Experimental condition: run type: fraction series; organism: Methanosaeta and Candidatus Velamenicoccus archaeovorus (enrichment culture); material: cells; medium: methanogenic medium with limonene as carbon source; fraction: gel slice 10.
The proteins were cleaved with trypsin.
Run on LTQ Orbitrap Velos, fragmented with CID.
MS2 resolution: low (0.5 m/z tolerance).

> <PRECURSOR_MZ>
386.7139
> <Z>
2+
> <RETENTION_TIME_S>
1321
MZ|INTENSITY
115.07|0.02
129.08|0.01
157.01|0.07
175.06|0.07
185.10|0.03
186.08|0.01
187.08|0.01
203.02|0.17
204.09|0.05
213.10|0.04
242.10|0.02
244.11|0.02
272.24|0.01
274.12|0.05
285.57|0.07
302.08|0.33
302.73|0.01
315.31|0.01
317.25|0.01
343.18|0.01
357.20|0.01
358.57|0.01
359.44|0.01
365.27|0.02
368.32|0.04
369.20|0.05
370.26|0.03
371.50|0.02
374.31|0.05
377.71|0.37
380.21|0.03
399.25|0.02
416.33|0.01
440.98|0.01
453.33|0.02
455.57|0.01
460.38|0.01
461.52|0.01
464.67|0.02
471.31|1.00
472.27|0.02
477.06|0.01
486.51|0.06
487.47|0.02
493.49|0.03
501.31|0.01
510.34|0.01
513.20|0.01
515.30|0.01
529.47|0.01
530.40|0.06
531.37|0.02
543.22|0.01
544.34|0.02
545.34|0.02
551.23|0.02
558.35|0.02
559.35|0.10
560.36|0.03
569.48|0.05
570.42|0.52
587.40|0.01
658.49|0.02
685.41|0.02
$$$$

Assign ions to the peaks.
[(374.31, "y4"), (471.31, "y5"), (570.42, "y6"), (203.02, "b2"), (302.08, "b3"), (569.48, "b6"), (185.10, "b2-H2O"), (175.06, "a2"), (274.12, "a3"), (377.71, "p-H2O^2+"), (472.27, "y5 13C")]

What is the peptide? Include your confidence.
1) SDVPGIGK	99%

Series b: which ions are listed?
b2, b3 and b6.

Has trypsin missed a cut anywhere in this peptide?
Missed sites: 0.

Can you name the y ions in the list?
y4, y5 and y6.

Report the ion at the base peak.
The peak at m/z 471.31 is assigned to y5, which represents the last 5 residues (PGIGK), charge 1+.